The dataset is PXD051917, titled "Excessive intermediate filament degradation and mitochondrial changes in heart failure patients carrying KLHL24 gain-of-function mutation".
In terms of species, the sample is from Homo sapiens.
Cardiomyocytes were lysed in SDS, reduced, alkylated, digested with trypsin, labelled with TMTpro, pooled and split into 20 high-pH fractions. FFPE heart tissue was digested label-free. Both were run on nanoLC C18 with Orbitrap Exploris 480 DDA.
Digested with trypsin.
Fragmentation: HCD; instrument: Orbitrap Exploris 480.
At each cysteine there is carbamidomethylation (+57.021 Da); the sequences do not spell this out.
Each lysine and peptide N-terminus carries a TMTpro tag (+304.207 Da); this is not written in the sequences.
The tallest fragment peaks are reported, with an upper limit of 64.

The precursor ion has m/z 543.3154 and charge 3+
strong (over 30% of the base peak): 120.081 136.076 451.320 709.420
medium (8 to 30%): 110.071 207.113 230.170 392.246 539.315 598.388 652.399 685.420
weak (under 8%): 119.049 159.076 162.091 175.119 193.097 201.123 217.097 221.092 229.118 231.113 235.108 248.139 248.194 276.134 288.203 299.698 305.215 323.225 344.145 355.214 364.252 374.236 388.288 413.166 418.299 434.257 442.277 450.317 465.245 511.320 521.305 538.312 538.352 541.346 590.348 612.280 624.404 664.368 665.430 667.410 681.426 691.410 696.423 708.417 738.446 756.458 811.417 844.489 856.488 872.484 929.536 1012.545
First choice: SFLGYASFK
Posterior probability: 99%
Lower-ranked matches: none
PTMs: only the fixed ones; Explained intensity: 82%; Protein match: Inositol polyphosphate 4-phosphatase type II (INPP4B, O15327); Taxon: Homo sapiens; Stretches of unproven order: none
Assigned peaks:
120.081 immonium F
136.076 immonium Y
159.076 AS internal
193.097 GY-28 internal
207.113 YA-28 internal
221.092 GY internal
235.108 YA internal
299.698 y2^2
305.215 whole tag
364.252 a1
392.246 b1
451.320 y1
511.320 a2
521.305 b2-18
539.315 b2
598.388 y2
624.404 a3
652.399 b3
667.410 y3-18
681.426 a4
685.420 y3
691.410 b4-18
709.420 b4
738.446 y4-18
756.458 y4
844.489 a5
872.484 b5
1012.545 b7-18